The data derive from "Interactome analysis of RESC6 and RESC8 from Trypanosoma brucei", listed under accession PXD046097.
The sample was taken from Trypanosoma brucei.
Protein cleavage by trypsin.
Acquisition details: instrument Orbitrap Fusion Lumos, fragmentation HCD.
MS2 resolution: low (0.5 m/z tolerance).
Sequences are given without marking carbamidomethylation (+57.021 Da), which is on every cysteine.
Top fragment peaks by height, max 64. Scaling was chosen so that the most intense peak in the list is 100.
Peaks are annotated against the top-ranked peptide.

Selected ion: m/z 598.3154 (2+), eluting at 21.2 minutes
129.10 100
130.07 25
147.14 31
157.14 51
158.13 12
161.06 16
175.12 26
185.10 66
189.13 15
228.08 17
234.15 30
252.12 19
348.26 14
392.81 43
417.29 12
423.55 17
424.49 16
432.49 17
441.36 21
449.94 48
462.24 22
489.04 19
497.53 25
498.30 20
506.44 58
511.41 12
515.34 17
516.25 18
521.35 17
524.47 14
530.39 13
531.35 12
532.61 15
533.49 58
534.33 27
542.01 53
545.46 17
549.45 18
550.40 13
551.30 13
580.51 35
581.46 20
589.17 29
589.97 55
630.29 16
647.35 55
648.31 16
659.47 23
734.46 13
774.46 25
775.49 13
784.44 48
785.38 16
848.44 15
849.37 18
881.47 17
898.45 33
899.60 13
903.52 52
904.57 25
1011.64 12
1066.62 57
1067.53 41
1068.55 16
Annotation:
y1	147.14
y2	234.15
y3	348.26
y4	462.24
y5	533.49
y6	647.35
y7	784.44
y7++	392.81
y8	898.45
y8++	449.94
y9	1011.64
y9++	506.44
y10++	542.01
b2	185.10
b5	549.45
b7	734.46
b8	848.44
y1-H2O	129.10
y6-NH3	630.29
a2	157.14
a5	521.35
y5 isotope	534.33
y6 isotope	648.31
y7 isotope	785.38
y8 isotope	899.60
Best hit: LALNHNANNSK [99%]
Modified residues: none | Calculated monoisotopic mass: 1194.6105 Da | Error: +4.8 ppm | Explained intensity: 51% | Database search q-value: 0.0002 | Protein: Trypanosoma Tc-38 (p38) protein domain-containing protein (Tb10.70.3030, Q38BH8) | Location: 293-303 | Taxon: Trypanosoma brucei | Observed mass: 1194.616 Da